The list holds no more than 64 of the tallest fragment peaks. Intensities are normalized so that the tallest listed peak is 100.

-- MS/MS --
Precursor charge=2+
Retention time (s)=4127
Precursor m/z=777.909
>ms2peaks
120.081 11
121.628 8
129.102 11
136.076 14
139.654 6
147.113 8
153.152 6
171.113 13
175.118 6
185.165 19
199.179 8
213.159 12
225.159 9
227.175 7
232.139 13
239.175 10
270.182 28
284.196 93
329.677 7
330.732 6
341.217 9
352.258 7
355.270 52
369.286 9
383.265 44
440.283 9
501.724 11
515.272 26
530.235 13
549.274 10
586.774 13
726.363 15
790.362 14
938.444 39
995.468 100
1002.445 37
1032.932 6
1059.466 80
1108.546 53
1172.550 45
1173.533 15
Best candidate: LGLVIGPDQM[Oxidation]PWGR
Est. probability: 0.99
Runners-up: none found
Modifications: oxidation on M10 | Monoisotopic mass: 1553.8024 Da | Explained intensity: 80% | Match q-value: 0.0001 | Protein's organism: Aspergillus brasiliensis | Residues whose order the peaks leave open: L1-G2, P7-D8, Q9-M10, P11-W12
Ions assigned:
b2 171.113
y1 175.118
internal LV-28 185.165
internal LV 213.159
y2 232.139
internal GLV 270.182
b3 284.196
a4 355.270
b4 383.265
y8(2+) 501.724
y4 515.272
y9(2+) 530.235
y10(2+) 586.774
y6-64 726.363
y6 790.362
y8-64 938.444
y9-64 995.468
y8 1002.445
y9 1059.466
y10-64 1108.546
y10 1172.550

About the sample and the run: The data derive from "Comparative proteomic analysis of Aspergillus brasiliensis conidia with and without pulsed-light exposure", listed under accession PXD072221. Sampled organism(s): Aspergillus brasiliensis CBS 101740. Conditions of this sample: strain: CBS 101740; material: conidia; treatment: pulsed light; dose: 1.24 J/cm2. Protein cleavage by trypsin. Which instrument? Q Exactive HF.